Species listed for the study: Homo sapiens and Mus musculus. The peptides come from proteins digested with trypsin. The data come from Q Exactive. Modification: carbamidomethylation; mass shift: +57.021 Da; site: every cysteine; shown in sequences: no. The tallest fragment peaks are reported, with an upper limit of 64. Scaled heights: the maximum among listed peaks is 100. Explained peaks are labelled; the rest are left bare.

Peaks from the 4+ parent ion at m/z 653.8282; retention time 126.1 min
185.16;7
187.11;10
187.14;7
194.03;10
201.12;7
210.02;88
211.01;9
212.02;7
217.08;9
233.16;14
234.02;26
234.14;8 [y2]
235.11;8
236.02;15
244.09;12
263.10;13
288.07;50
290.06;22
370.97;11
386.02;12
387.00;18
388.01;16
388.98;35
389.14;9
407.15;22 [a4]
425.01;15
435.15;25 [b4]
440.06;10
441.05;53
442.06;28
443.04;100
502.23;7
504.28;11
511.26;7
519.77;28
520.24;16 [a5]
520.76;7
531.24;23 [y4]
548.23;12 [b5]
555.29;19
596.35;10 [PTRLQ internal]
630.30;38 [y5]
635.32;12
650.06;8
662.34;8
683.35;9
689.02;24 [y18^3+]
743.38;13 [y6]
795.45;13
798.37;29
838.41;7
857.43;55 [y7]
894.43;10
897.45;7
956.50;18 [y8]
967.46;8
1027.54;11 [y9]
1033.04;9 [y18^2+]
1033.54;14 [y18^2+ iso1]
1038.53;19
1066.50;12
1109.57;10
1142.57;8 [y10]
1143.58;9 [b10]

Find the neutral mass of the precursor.
The expression (m/z − 1.00728) × 4 evaluates to 2611.284 Da.

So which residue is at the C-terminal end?
K (lysine).

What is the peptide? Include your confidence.
N(deam)GDFLPTRLQAQQDAVNIVCHSK, probability 95%

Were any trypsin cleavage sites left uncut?
1 left uncut: after R8.